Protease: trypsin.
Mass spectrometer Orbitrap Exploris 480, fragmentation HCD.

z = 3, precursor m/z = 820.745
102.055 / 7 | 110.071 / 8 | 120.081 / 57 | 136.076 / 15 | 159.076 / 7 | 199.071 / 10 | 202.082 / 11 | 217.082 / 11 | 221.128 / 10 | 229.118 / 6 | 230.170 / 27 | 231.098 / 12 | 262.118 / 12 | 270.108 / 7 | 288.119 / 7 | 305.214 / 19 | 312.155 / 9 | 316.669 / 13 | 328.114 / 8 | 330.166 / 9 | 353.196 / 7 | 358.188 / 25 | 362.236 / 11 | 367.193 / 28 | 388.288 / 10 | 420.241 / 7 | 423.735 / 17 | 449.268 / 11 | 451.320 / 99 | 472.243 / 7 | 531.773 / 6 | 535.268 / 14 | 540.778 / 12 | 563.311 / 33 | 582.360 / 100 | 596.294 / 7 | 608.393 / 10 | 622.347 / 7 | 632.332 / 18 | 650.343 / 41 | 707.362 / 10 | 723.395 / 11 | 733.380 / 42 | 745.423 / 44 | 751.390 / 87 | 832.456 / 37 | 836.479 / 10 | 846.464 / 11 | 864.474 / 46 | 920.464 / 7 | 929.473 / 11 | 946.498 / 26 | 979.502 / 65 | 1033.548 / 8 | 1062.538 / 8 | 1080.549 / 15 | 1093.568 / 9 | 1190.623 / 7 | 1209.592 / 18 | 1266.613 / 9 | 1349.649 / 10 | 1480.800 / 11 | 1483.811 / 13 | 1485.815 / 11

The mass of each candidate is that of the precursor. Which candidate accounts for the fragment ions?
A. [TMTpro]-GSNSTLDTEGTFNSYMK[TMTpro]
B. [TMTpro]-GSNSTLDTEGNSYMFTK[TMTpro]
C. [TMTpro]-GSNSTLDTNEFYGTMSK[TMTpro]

A, which is [TMTpro]-GSNSTLDTEGTFNSYMK[TMTpro]. Match counts for b and y ions: 16 for A, 11 for B and 10 for C.

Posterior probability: 0.99
Assigned peaks: 582.360 -> y2, 451.320 -> y1, 751.390 -> b5, 979.502 -> b7, 120.081 -> imm F, 864.474 -> b6, 745.423 -> y3, 733.380 -> b5-H2O, 650.343 -> b4, 832.456 -> y4, 563.311 -> b3, 946.498 -> y5, 305.214 -> cleaved tag, 632.332 -> b4-H2O, 1209.592 -> b9, 1080.549 -> b8, 136.076 -> imm Y, 231.098 -> int(TE), 262.118 -> int(FN), 449.268 -> b2, 846.464 -> b6-H2O, 202.082 -> int(SN), 723.395 -> a5, 929.473 -> y5-NH3, 217.082 -> int(DT), 362.236 -> b1, 1349.649 -> b11-H2O, 836.479 -> a6, 199.071 -> int(DT-H2O), 312.155 -> int(TLD-H2O), 1266.613 -> b10, 330.166 -> int(TLD), 1093.568 -> y6, 1062.538 -> b8-H2O, 622.347 -> a4, 288.119 -> int(TEG), 102.055 -> imm E, 270.108 -> int(TEG-H2O), 159.076 -> int(GT), 229.118 -> int(LD)